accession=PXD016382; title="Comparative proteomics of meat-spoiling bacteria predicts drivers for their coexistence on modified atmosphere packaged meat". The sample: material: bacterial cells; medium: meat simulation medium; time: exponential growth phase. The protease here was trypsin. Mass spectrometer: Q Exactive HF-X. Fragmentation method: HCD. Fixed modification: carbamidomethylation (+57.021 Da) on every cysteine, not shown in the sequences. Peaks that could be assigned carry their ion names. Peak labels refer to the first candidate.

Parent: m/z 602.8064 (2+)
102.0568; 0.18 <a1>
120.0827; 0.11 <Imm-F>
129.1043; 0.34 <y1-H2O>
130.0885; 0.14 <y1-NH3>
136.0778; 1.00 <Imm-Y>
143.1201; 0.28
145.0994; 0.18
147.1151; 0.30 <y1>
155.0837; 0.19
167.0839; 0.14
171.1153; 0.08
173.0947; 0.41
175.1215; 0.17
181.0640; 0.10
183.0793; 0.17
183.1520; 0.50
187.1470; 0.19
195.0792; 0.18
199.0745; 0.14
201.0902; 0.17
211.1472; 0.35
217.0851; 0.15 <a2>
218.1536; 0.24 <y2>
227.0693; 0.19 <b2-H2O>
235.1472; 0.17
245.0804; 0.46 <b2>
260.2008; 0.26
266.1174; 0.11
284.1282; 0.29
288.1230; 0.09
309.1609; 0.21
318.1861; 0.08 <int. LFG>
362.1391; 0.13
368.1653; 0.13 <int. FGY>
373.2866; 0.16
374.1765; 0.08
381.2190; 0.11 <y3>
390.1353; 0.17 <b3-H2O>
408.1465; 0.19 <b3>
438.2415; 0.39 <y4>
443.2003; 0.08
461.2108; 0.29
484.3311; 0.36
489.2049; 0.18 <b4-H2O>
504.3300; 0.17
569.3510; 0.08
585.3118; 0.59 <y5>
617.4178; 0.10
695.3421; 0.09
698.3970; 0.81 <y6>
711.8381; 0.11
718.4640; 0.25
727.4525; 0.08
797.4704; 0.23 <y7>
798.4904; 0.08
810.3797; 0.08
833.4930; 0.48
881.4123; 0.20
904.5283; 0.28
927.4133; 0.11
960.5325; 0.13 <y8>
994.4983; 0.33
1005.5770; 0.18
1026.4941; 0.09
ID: EDYVLFGYAK, probability 99%
Modified residues: none | Calculated mass: 1203.5812 Da | Intensity explained: 43% | Bonds covered: 8 of 9 | Protein match: ABC transporter permease (appB, A0A1D2LCJ2) | Residues: 211-220 | Order not shown by the fragments: E1-D2
Further peaks fit a co-eluting peptide: EATADTLMILK, charge 2, m/z 603.34; its peaks: b2 201.0902, y2 260.2008, y3 373.2866, y4 504.3300, y5 617.4178, y6 718.4640, y7 833.4930, y8 904.5283, y9 1005.5770